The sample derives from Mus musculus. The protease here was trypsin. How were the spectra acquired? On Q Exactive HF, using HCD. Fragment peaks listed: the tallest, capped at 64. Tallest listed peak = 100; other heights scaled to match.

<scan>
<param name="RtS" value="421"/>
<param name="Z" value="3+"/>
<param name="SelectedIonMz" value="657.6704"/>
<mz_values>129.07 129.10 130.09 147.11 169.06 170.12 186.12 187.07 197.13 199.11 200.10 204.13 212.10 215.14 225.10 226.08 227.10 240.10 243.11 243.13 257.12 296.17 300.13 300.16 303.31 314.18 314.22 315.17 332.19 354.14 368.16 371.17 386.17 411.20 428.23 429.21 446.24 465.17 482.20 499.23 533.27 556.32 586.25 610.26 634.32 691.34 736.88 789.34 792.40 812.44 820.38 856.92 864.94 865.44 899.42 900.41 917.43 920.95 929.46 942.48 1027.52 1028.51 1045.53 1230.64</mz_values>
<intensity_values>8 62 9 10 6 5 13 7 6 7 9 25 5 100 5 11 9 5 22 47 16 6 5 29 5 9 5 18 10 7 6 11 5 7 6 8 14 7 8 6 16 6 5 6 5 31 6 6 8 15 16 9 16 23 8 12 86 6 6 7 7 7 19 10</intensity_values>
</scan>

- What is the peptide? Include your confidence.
  IEGAQNQGKKPEGTSNQGK
How sure: 0.99
Competing matches: none found

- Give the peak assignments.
  147.11 [y1], 204.13 [y2], 332.19 [y3], 446.24 [y4], 533.27 [y5], 634.32 [y6], 691.34 [y7], 820.38 [y8], 917.43 [y9], 1045.53 [y10], 1230.64 [y12], 736.88 [y14²⁺], 864.94 [y17²⁺], 929.46 [y18²⁺], 243.13 [b2], 300.16 [b3], 129.10 [y1-H2O], 130.09 [y1-NH3], 186.12 [y2-H2O], 314.18 [y3-H2O], 315.17 [y3-NH3], 428.23 [y4-H2O], 429.21 [y4-NH3], 899.42 [y9-H2O], 900.41 [y9-NH3], 1027.52 [y10-H2O], 792.40 [y15-NH3²⁺], 920.95 [y18-NH3²⁺], 215.14 [a2], 129.07 [int GA], 169.06 [int EG-H2O], 187.07 [int EG], 199.11 [int PE-CO], 200.10 [int AQ], 227.10 [int PE], 243.11 [int QN], 257.12 [int GAQ], 300.13 [int NQG], 314.22 [int GKK], 371.17 [int QNQ], 386.17 [int EGAQ], 586.25 [int PEGTSN], 865.44 [y17²⁺+i], 1028.51 [y10-H2O+i]

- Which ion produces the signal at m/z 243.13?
  m/z 243.13, ion b2, the first 2 residues (IE), charge 1+.

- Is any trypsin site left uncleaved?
  1, located after K9.